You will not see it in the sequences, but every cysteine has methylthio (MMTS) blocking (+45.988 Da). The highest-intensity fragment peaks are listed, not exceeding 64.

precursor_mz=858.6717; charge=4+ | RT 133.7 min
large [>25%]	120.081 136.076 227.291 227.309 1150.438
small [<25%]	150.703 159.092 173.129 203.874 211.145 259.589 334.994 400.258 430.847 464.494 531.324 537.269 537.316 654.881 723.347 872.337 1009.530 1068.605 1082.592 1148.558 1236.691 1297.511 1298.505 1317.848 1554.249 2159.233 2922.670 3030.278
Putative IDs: {"RSNTTYCYDFPLAFGTALELLWASQHPGVK": 0.60}
Observed mass: 3430.658 Da
Peak identities:
120.081: imm(F)
136.076: imm(Y)
159.092: imm(W)
400.258: y4
537.316: y5
723.347: b6
872.337: b7
1009.530: y9
1150.438: b9
1297.511: b10
1298.505: b10 13C

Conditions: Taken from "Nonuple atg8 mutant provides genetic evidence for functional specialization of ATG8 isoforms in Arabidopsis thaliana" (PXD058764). The sample was prepared from Arabidopsis thaliana. Protease used: trypsin. Peptides were fragmented with HCD and the spectra were recorded on Orbitrap Exploris 480.